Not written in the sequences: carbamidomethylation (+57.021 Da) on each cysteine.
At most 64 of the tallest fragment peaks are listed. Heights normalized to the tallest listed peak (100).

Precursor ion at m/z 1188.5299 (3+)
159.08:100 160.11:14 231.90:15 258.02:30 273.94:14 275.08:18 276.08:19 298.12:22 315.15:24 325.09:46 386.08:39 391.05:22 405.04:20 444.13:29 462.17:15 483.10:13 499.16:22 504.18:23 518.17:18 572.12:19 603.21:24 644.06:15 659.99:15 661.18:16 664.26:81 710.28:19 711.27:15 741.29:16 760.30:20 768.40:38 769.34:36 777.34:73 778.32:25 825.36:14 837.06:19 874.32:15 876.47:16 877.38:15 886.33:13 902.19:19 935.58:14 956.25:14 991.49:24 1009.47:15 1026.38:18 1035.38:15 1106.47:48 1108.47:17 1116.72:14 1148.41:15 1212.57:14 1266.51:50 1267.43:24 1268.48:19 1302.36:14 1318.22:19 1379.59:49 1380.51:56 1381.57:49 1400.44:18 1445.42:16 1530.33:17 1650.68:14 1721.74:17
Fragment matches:
504.18	y4
664.26	y5 +C
777.34	y6 +I
876.47	y7 +V
991.49	y8 +D
1106.47	y9 +D
1266.51	y10 +C
1379.59	y11 +L
825.36	y14 2+ +GNV
258.02	b2 +[+43.0058]-DV
444.13	b3 +W
572.12	b4 +K
768.40	b6 +PV
760.30	y6-NH3
159.08	immonium W
778.32	y6 iso1
1267.43	y10 iso1
First choice: [+43.0058]-DVWKPVPCQICVCDNGNVLCDDVICDELK
Estimated confidence: 0.85
PTMs: carbamylation on the N-terminus
Theoretical neutral mass: 3562.5659 Da
Bond coverage: 13 of 28
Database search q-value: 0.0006
Measured neutral mass: 3562.568 Da
Order taken from the database: D1-V2, P5-V6, P7-N15, G16-V18, D26-K29

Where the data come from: The digesting enzyme was trypsin. Fragmentation was carried out by HCD. Fragment m/z values are accurate only to about 0.5.